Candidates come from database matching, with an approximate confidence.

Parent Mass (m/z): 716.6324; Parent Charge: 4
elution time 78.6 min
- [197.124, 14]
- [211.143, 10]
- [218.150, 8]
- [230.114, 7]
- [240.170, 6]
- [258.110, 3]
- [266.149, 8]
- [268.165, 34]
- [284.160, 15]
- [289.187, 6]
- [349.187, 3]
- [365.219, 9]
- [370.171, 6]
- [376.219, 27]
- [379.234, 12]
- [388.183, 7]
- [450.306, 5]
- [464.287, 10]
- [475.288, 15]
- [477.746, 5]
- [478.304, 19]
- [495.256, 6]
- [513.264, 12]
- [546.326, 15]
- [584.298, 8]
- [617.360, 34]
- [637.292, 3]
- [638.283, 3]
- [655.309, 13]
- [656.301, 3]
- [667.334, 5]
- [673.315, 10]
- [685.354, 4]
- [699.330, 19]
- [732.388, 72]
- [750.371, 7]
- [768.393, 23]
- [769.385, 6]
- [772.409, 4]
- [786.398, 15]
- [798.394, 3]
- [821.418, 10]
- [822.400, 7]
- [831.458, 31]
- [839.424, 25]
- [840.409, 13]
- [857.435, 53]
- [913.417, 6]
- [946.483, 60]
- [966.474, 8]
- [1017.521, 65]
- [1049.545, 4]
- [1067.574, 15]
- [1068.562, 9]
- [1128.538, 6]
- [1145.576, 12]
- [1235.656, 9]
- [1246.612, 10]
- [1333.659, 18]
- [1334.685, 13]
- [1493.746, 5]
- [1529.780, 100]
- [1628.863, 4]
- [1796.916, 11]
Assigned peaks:
ion	m/z
y2 +AK	218.150
y3 +A	289.187
y4 +S	376.219
y5 +V	475.288
y6 +A	546.326
y7 +A	617.360
y8 +D	732.388
y9 +V	831.458
y10 +D	946.483
y11 +A	1017.521
y12 +Q	1145.576
y14 +ST	1333.659
y14²⁺	667.334
y16 +PV	1529.780
y17 +V	1628.863
b4	388.183
b7 +PST	673.315
b8 +L	786.398
b9 +A	857.435
b11 +PL	1067.574
b13 +PA	1235.656
b4-H2O	370.171
b7-H2O	655.309
b8-H2O	768.393
b9-H2O	839.424
b9-NH3	840.409
int. PL	211.143
int. TQ	230.114
int. DAA	258.110
int. PVS-H2O	266.149
int. PAV	268.165
int. PVS	284.160
int. PAVP	365.219
int. APLP	379.234
int. PAVPV	464.287
int. PLPAV	478.304
int. PVSTQ	513.264
ID: TATNPSTLAPLPAVPVSTQADVDAAVSAAK - 0.99
Modifications: none | Molecular formula: C124H207N33O44 | Theoretical neutral mass: 2862.4975 Da | Error: +1.1 ppm | Explained intensity: 81% | Bond coverage: 19 of 29 | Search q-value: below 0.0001 | Observed mass: 2862.500 Da

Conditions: Organism(s): Sordaria macrospora. Conditions of this sample: strain: R19027 (wild type); genotype: wild type; genome: PRJNA391581; material: mycelium; time: 7 days; medium: BMM liquid medium; method: trypsin digestion, pH 8. Digestion: trypsin.